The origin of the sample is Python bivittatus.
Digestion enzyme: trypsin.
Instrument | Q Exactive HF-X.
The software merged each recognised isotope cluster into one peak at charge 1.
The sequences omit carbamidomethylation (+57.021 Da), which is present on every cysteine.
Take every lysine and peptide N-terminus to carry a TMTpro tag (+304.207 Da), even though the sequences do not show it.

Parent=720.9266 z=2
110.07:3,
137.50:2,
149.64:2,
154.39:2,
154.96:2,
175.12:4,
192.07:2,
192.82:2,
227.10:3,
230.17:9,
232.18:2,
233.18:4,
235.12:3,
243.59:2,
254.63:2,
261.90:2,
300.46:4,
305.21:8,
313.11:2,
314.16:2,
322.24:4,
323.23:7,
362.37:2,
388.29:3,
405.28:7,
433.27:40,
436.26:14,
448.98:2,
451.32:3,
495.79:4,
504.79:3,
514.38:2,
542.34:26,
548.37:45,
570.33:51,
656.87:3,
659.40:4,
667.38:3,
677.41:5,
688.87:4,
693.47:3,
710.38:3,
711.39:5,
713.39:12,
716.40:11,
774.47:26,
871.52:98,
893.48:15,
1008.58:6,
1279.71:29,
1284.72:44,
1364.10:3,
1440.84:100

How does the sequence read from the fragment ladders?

Precursor (2+) at m/z 720.9266: neutral mass 1439.839 Da.

Beginning at water plus a proton (19.018), read the y ions from the C-terminus:
y1 451.32: +432.30 = K(+304.21)
y2 548.37: +97.05 = P
y3 677.41: +129.04 = E
y4 774.47: +97.06 = P
y5 871.52: +97.05 = P
y6 1008.58: +137.06 = H
Between the last y ion and the whole peptide (MH+): 432.27 = Q with the terminal +304.21

The b series is read from the N-terminus and starts from a proton (1.007):
b1 433.27: +432.26 = Q with the terminal +304.21
b2 570.33: +137.06 = H
b3 667.38: +97.05 = P
b5 893.48: +226.10 = possibly E + P (order not shown)
Subtracting water and the last b ion from MH+: 529.36 = possibly K(+304.21) + P (order not shown)

The sequence assigned to this spectrum is QHPPEPK, and its computed mass is 1439.838 Da.

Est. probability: 99%
Interpreted peaks:
110.07: imm(H)
227.10: internal PE
235.12: internal HP
305.21: cleaved tag
405.28: a1
433.27: b1
436.26: y5(2+)
451.32: y1
504.79: y6(2+)
542.34: a2
548.37: y2
570.33: b2
659.40: y3-H2O
667.38: b3
677.41: y3
774.47: y4
871.52: y5
893.48: b5
1008.58: y6
1440.84: prec